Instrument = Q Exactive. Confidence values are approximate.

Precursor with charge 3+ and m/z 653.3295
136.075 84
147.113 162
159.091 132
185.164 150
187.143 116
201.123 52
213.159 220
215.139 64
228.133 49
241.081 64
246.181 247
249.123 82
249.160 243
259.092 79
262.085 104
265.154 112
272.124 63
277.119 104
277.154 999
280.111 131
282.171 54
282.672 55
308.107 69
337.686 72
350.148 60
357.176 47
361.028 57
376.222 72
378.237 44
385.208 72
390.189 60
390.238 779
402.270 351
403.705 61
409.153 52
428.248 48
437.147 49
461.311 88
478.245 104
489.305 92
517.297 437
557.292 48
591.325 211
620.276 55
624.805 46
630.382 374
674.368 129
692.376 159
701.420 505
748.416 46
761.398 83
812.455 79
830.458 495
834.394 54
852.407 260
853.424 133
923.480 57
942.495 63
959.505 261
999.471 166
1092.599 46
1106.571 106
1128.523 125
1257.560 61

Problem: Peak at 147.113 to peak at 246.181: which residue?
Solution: It works out to 99.068, which fits valine (V) (residue mass 99.068).

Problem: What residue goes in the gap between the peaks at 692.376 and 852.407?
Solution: The residue matching the gap of 160.031 is cysteine (C) with carbamidomethylation, residue mass 160.031.

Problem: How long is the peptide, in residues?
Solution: Peptide length = 16 residues.

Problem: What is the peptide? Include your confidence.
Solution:
* KYWLTC[+57.0215]FEEALDGVVK (confident)

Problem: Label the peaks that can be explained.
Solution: 136.08: imm Y; 147.11: y1; 159.09: imm W; 187.14: internal LT-CO; 215.14: internal LT; 241.08: internal EE-H2O; 246.18: y2; 249.12: internal FE-CO; 259.09: internal EE; 262.09: internal TC[+57.0215]; 272.12: internal DGV; 277.12: internal FE; 280.11: internal C[+57.0215]F-CO; 308.11: internal C[+57.0215]F; 337.69: b5-H2O++; 350.15: internal YW; 357.18: internal ALDG; 385.21: internal LDGV; 402.27: y4; 409.15: internal TC[+57.0215]F; 437.15: internal C[+57.0215]FE; 478.25: b3; 517.30: y5; 591.33: b4; 620.28: b9-H2O++; 624.81: y11-H2O++; 630.38: y6; 674.37: b5-H2O; 692.38: b5; 701.42: y7; 812.46: y8-H2O; 830.46: y8; 834.39: b6-H2O; 852.41: b6; 853.42: b6 M+1; 959.51: y9; 999.47: b7; 1106.57: y10; 1128.52: b8; 1257.56: b9